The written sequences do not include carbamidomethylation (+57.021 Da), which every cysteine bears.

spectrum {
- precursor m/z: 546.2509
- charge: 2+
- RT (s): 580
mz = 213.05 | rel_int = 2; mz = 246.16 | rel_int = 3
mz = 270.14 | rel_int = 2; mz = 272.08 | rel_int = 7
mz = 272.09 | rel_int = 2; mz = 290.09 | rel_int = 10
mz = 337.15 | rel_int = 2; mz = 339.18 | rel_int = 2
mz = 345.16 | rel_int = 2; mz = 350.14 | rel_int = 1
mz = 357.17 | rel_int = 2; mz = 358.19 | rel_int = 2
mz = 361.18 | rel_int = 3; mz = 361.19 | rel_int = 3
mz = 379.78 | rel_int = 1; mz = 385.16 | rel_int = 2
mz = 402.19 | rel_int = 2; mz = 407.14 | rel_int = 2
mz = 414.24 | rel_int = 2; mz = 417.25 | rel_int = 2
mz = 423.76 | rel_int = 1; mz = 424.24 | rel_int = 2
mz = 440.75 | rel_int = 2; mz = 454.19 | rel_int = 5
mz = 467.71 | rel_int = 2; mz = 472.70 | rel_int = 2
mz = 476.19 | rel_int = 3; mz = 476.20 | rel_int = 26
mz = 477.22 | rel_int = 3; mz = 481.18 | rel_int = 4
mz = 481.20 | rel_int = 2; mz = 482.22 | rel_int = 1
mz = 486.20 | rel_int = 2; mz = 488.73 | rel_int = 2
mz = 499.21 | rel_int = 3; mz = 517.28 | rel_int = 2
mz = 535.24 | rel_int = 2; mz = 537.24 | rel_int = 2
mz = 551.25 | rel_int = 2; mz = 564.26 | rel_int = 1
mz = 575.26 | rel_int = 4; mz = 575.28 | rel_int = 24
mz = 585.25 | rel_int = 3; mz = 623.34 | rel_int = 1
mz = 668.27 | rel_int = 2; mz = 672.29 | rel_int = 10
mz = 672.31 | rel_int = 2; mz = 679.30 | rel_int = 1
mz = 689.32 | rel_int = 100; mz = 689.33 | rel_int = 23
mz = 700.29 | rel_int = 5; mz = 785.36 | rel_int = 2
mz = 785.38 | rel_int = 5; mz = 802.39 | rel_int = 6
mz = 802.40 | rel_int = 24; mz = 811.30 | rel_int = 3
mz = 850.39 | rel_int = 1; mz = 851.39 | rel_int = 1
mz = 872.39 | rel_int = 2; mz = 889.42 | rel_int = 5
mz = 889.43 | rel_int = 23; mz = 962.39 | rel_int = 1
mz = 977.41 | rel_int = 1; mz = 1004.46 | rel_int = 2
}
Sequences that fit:
1. SDSINVDDAR (99%)
Mods: none | Chemical formula: C42H70N14O20 | Theoretical neutral mass: 1090.4891 Da | Matched intensity: 65% | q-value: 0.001 | Peptide ends: one end was not made by the enzyme
Peak identities:
246.16 y2
272.08 b3-H2O
290.09 b3
345.16 y6++
361.19 y3
385.16 b4-H2O
476.20 y4
499.21 b5-H2O
537.24 prec-H2O++
575.28 y5
672.29 y6-NH3
689.32 y6
785.38 y7-NH3
802.40 y7
889.43 y8
1004.46 y9

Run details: Biological source: Caulobacter vibrioides. The sample: material: whole cells (total protein fraction). The protein sample was treated with trypsin for digestion. For these measurements the instrument was timsTOF Pro.